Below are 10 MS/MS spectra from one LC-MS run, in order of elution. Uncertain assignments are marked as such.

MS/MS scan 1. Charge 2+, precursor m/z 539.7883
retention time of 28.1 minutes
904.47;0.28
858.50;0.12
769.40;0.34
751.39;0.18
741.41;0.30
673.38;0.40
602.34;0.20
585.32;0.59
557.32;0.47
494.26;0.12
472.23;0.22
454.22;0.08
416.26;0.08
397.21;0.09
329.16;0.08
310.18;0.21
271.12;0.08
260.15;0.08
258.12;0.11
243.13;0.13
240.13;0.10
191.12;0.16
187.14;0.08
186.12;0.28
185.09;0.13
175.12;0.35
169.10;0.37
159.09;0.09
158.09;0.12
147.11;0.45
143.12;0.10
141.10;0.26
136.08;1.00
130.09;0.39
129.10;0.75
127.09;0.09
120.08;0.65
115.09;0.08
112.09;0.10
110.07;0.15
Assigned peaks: 112.09 R-NH3 immonium; 129.10 y1-H2O+; 130.09 y1-NH3+; 136.08 Y immonium; 147.11 y1+; 185.09 internal PS; 260.15 a2+; 271.12 b2-NH3+; 310.18 y2+; 397.21 y3+; 454.22 b4-H2O+; 472.23 b4+; 494.26 y4+; 557.32 a5+; 585.32 b5+; 741.41 a7+; 751.39 b7-H2O+; 769.40 b7+
Best candidate: RMPSLPSYK
Confidence: 99%
Next best: none in contention
Matched intensity: 57%

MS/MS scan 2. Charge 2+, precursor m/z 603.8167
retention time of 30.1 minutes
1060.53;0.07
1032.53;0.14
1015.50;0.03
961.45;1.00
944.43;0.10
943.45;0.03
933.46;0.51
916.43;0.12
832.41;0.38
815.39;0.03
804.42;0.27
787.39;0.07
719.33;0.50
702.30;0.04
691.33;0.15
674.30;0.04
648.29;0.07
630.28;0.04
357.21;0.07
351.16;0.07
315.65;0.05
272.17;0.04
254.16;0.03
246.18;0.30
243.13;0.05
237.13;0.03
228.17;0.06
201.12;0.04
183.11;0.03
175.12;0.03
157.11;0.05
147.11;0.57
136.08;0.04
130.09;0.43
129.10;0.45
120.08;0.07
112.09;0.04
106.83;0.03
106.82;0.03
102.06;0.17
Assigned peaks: 102.06 E immonium; 112.09 R-NH3 immonium; 129.10 y1-H2O+; 130.09 y1-NH3+; 147.11 y1+; 228.17 y2-H2O+; 246.18 y2+; 357.21 y3-H2O+; 804.42 a7+; 815.39 b7-NH3+; 832.41 b7+; 933.46 a8+; 943.45 b8-H2O+; 944.43 b8-NH3+; 961.45 b8+; 1032.53 a9+; 1060.53 b9+
Best candidate: [Carbamyl]-AMRKQSSEVK
Confidence: 30%
Next best: AMRK[Carbamyl]QSSEVK (10%)

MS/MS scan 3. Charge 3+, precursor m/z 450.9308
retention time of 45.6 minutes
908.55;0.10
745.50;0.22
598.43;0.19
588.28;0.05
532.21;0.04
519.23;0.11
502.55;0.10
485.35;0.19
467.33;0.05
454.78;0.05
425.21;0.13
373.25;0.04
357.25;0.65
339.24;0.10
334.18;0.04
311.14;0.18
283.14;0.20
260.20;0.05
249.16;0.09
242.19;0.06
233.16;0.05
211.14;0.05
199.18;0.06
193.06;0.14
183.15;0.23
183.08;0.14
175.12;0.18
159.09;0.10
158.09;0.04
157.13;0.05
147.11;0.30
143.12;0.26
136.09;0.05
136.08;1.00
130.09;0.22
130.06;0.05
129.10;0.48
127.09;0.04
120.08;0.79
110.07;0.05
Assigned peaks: 120.08 F immonium; 129.10 y1-H2O+; 130.09 y1-NH3+; 147.11 y1+; 242.19 b2+
Best candidate: KLGTGTTAVFINK as its M+1 isotope
Confidence: 45%
Next best: none in contention

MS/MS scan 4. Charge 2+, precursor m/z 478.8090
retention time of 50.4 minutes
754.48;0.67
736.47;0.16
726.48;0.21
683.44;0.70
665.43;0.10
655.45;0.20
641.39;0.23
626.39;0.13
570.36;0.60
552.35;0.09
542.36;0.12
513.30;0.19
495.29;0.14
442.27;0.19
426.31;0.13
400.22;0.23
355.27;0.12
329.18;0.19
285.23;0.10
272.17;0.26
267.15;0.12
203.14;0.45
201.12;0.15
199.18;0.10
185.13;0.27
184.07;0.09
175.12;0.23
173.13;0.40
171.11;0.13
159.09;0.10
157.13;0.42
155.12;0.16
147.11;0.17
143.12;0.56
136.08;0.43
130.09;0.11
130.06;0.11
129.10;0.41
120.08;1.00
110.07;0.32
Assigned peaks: 185.13 y2-H2O+; 203.14 y2+; 329.18 internal LGSA; 355.27 b3+; 542.36 a6+; 552.35 b6-H2O+; 570.36 b6+; 655.45 a7+; 665.43 b7-H2O+; 683.44 b7+; 726.48 a8+; 736.47 b8-H2O+; 754.48 b8+
Best candidate: KLLGSALALA
Confidence: 85%
Next best: none in contention
Matched intensity: 37%

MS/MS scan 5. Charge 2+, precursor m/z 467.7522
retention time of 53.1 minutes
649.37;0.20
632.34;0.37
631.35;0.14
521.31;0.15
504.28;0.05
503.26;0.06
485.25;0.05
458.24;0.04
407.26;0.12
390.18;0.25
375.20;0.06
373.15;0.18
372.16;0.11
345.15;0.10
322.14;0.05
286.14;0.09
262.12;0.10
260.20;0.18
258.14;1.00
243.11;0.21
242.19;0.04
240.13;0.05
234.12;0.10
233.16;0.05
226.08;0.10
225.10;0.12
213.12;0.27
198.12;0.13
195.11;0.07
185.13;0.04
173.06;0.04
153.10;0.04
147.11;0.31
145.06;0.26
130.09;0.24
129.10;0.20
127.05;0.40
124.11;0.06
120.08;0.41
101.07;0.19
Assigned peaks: 101.07 Q immonium; 120.08 F immonium; 129.10 y1-H2O+; 130.09 y1-NH3+; 145.06 a1+; 147.11 y1+; 173.06 b1+; 234.12 internal NF-CO; 242.19 y2-H2O+; 243.11 internal QN; 258.14 a2+; 260.20 y2+; 262.12 internal NF; 286.14 b2+; 375.20 internal NFL; 390.18 internal QNF; 407.26 y3+; 503.26 internal LQNF; 504.28 y4-NH3+; 521.31 y4+; 632.34 y5-NH3+; 649.37 y5+
Best candidate: [Carbamidomethyl]-DLQNFLK
Confidence: 70%
Next best: D[Carbamidomethyl]LQNFLK (5%)

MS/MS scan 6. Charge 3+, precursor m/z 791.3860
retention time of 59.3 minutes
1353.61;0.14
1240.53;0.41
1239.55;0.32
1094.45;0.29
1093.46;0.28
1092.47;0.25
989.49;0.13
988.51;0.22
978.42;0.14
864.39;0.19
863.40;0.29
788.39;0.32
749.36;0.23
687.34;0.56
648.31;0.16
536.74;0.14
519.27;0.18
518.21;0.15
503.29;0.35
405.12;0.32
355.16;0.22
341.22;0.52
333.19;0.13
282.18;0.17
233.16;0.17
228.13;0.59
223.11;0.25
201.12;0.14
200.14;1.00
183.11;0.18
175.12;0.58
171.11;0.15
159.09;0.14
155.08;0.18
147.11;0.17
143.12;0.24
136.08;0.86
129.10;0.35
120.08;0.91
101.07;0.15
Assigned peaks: 159.09 W immonium; 175.12 y1+; 183.11 b2-H2O+; 201.12 b2+; 864.39 y13++
Best candidate: LSTLLNHNNDTEEEERLWR as its M+3 isotope
Confidence: 35%
Next best: none in contention

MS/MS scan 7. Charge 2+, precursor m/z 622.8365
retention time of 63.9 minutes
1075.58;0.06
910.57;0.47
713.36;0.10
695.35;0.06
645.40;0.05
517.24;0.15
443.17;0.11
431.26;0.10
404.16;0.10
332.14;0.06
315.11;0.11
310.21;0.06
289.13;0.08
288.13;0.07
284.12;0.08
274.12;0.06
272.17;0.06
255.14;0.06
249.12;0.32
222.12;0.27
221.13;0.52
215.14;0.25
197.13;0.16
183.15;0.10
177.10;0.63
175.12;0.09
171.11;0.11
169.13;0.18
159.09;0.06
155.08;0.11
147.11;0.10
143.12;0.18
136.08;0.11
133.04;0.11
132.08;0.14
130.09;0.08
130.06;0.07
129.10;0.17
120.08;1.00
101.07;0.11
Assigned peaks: no assignments
Best candidate: no peptide assigned

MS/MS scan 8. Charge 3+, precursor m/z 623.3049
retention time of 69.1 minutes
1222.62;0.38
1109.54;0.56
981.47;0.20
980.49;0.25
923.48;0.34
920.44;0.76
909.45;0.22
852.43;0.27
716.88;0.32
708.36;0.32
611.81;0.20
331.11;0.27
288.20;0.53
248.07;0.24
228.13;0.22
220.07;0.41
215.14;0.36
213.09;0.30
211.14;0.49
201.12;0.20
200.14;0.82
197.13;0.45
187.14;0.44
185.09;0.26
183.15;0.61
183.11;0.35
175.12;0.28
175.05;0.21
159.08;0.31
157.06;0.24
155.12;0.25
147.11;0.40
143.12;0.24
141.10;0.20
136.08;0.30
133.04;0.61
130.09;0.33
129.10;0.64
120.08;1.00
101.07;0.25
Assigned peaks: 120.08 F immonium; 129.10 y1-H2O+; 130.09 y1-NH3+; 133.04 a1+; 147.11 y1+; 183.15 internal PL-CO; 185.09 internal SP; 200.14 y3-NH3++; 211.14 internal PL; 220.07 a2+; 248.07 b2+; 331.11 b3-H2O+; 611.81 y9++; 708.36 y11-NH3++; 716.88 y11++; 852.43 y6+; 923.48 y7+; 1109.54 y8+; 1222.62 y9+
Best candidate: C[Carbamidomethyl]STSPLLE[Carbamidomethyl]AC[Carbamidomethyl]EFLRK
Confidence: 40%
Next best: C[Carbamidomethyl]STSPLLEAC[Carbamidomethyl]E[Carbamidomethyl]FLRK (30%)

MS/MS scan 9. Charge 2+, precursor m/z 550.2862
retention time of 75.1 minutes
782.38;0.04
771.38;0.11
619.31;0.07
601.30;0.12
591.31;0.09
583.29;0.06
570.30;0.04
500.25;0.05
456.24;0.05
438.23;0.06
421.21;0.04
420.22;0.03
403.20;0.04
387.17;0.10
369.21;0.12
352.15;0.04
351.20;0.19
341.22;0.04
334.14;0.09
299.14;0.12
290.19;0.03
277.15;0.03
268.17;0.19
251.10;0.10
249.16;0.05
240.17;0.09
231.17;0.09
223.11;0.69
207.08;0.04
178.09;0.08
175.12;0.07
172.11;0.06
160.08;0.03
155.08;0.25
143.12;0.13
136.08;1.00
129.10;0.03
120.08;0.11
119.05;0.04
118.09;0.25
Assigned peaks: 118.09 y1+; 136.08 Y immonium; 155.08 internal PG; 223.11 a2+; 231.17 y2+; 249.16 internal YL-CO; 251.10 b2+; 268.17 internal PGL; 277.15 internal YL; 334.14 internal TSY-H2O; 352.15 internal TSY; 369.21 internal PGLT; 387.17 b4-H2O+; 456.24 internal PGLTS; 500.25 b5-H2O+; 591.31 a6+; 601.30 b6-H2O+; 619.31 b6+
Best candidate: SYPGLTSYLV
Confidence: 70%
Next best: none in contention

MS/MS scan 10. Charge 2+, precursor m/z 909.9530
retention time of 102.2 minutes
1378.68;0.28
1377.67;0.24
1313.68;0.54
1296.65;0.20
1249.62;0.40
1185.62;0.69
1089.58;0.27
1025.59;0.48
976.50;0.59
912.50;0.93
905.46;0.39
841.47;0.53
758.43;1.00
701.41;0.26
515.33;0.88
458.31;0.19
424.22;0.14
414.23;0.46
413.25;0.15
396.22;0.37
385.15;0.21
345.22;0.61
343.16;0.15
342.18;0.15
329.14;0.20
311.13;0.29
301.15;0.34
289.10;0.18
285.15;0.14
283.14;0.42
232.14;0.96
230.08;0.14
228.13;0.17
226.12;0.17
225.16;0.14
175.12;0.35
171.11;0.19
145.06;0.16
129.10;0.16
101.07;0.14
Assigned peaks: 101.07 Q immonium; 171.11 b2+; 175.12 y1+; 228.13 internal VQ; 230.08 internal GN[Deamidated]G; 232.14 y2+; 285.15 internal GVQ; 289.10 internal QC[Carbamidomethyl]; 329.14 internal GN[Deamidated]GV; 343.16 b4+; 345.22 y3+; 424.22 b5-H2O+; 458.31 y4+; 515.33 y5+; 701.41 y6+; 758.43 y7+; 841.47 y8-CH4SO+; 905.46 y8+; 912.50 y9-CH4SO+; 976.50 y9+; 1025.59 y10-CH4SO+; 1089.58 y10+; 1185.62 y11-CH4SO+; 1249.62 y11+; 1313.68 y12-CH4SO+; 1377.67 y12+; 1378.68 y12+ isotope
Best candidate: LGN[Deamidated]GVQC[Carbamidomethyl]LAM[Oxidation]GWGLLGR
Confidence: 85%
Next best: LGNGVQ[Deamidated]C[Carbamidomethyl]LAM[Oxidation]GWGLLGR (5%)
Matched intensity: 77%

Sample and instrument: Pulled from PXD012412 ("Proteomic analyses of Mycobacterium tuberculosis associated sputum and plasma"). The study's record names Mycobacterium tuberculosis and Homo sapiens. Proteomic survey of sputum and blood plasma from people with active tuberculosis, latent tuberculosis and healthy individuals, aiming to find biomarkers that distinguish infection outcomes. Sample conditions: extract: FASP tryptic digest. Digestion protease: trypsin. MS2 spectra: HCD, acquired on Q Exactive.